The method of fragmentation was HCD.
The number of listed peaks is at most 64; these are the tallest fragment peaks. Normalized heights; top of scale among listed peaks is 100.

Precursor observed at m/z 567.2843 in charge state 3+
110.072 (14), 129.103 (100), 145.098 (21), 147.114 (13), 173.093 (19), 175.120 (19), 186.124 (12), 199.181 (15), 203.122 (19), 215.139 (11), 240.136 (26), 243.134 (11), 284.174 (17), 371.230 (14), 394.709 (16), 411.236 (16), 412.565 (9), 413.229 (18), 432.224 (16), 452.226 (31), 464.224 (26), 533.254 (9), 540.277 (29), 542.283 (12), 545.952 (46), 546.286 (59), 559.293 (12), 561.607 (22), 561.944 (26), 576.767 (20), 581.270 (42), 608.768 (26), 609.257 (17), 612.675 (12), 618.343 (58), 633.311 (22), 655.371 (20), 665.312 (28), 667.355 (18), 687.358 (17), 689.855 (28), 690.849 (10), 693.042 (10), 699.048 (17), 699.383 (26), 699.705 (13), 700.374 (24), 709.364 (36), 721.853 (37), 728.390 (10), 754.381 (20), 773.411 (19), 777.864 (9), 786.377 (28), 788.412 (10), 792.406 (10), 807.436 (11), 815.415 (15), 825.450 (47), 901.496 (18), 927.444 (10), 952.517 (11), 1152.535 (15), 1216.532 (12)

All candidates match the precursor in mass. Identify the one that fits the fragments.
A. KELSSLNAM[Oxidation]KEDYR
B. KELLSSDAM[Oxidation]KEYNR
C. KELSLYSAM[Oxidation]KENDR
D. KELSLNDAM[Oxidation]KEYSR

KELLSSDAM[Oxidation]KEYNR (B). Totals of matched b and y ions: 5 for A, 13 for B, 5 for C and 5 for D.

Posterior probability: 99%
Annotation:
m/z 175.120: y(1)
m/z 240.136: b(2)-H2O
m/z 371.230: b(3)
m/z 432.224: y(7)-CH4SO(2+)
m/z 452.226: y(3)
m/z 464.224: y(7)(2+)
m/z 545.952: precursor-CH4SO(3+)
m/z 546.286: precursor-CH4SO(3+) isotope
m/z 561.607: precursor-NH3(3+)
m/z 561.944: precursor-NH3(3+) isotope
m/z 576.767: y(10)-CH4SO(2+)
m/z 581.270: y(4)
m/z 608.768: y(10)(2+)
m/z 633.311: y(11)-CH4SO(2+)
m/z 665.312: y(11)(2+)
m/z 689.855: y(12)-CH4SO(2+)
m/z 709.364: y(5)
m/z 721.853: y(12)(2+)
m/z 754.381: y(13)-CH4SO(2+)
m/z 773.411: b(7)
m/z 777.864: y(13)-NH3(2+)
m/z 786.377: y(13)(2+)
m/z 792.406: y(6)-CH4SO
m/z 927.444: y(7)
m/z 1152.535: y(10)-CH4SO
m/z 1216.532: y(10)